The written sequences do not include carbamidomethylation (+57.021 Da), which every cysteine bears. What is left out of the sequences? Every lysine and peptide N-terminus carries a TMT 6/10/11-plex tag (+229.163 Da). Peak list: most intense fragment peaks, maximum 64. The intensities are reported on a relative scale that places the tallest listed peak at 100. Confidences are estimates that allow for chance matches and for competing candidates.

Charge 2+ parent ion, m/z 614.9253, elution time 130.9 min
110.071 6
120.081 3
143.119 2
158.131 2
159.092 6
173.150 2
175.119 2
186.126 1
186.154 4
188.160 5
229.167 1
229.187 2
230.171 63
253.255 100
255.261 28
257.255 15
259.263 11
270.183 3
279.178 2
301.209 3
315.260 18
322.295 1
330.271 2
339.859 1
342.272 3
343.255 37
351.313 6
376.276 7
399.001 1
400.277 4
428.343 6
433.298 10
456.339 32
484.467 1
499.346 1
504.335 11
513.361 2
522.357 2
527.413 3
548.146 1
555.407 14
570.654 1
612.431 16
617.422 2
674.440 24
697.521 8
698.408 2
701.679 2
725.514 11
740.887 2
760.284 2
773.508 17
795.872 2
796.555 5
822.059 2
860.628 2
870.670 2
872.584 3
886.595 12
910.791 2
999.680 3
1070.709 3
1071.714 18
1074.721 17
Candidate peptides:
1. LLVGLAGK (99%)
Modifications: only the fixed ones
Chemical formula: C52[13C]8H107N11[15N]2O13
Monoisotopic mass: 1227.8320 Da
Error: +3.3 ppm
Share of listed intensity explained: 51%
Cleavages seen: 7 of 7
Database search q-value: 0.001
Protein: Uncharacterized protein (MGAL_10B092205B, A0A8B6BR46)
Measured neutral mass: 1227.836 Da
Matched peaks:
whole tag 230.171
int(LVG) 270.183
a1 315.260
b1 343.255
y1 376.276
a2 428.343
y2 433.298
b2 456.339
y3 504.335
a3 527.413
b3 555.407
b4 612.431
y4 617.422
y5 674.440
a5 697.521
b5 725.514
y6 773.508
b6 796.555
y7 886.595

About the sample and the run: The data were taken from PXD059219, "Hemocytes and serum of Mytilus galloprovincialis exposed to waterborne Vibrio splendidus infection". organism=Mytilus galloprovincialis. Sample conditions: run type: fraction series; material: hemocytes; tmt mix: 5 control and 5 Vibrio splendidus infected pools; fraction: high pH fraction 8. Protease used: trypsin. The spectra were recorded on LTQ Orbitrap Elite.